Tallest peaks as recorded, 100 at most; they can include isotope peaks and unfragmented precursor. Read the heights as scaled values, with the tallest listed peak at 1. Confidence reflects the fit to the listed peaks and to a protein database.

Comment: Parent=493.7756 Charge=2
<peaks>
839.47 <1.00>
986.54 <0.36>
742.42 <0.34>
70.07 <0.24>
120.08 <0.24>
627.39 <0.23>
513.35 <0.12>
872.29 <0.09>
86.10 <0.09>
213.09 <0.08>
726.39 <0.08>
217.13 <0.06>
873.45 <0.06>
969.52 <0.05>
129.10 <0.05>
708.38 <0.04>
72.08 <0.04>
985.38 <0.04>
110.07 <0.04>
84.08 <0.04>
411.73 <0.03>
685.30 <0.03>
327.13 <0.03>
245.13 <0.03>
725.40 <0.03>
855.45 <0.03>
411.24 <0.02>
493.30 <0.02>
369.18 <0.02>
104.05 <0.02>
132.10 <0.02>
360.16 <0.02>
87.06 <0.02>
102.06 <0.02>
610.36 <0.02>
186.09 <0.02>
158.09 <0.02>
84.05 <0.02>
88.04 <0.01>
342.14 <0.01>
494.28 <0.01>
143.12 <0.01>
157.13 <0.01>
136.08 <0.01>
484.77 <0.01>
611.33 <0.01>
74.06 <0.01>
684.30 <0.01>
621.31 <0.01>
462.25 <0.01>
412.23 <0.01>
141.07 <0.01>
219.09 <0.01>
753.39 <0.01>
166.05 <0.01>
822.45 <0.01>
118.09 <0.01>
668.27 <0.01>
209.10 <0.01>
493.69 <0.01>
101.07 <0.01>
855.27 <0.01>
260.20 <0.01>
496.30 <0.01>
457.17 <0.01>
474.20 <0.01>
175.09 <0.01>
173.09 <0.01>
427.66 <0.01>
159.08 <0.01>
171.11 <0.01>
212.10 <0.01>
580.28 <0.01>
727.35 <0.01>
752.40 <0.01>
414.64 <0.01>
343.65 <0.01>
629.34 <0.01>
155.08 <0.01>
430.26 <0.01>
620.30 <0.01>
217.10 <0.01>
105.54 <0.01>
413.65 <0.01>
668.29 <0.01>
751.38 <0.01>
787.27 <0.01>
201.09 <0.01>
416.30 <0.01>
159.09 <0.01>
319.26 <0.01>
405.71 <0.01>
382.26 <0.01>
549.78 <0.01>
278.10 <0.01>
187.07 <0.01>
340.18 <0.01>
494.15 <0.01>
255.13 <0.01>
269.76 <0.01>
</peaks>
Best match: FPDNPRKL, 99%
Formula: C45H71N13O12
Theoretical neutral mass: 985.5345 Da
Taxon: Homo sapiens
Observed mass: 985.537 Da
Fragment ions:
- 839.47: y7
- 986.54: precursor
- 742.42: y6
- 70.07: imm P
- 120.08: imm F
- 627.39: y5
- 513.35: y4
- 86.10: imm L/I
- 213.09: int(PD)
- 217.13: a2
- 708.38: int(PDNPRK)
- 84.08: imm K-NH3
- 411.73: y7-NH3(2+)
- 327.13: int(PDN)
- 245.13: b2
- 725.40: y6-NH3
- 855.45: b7
- 411.24: y7-H2O(2+)
- 132.10: y1
- 360.16: b3
- 87.06: imm N
- 610.36: y5-NH3
- 88.04: imm D
- 342.14: b3-H2O
- 484.77: precursor-H2O(2+)
- 822.45: y7-NH3
- 260.20: y2
- 457.17: b4-NH3
- 474.20: b4
- 212.10: int(NP)
- 580.28: int(PDNPR)
- 727.35: b6
- 416.30: y3

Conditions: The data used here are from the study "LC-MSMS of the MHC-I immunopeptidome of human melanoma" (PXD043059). The sample analysed here came from Homo sapiens. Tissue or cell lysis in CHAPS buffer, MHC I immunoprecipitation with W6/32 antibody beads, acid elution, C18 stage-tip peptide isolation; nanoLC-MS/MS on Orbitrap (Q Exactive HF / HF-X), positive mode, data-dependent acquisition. No protease was added before measurement.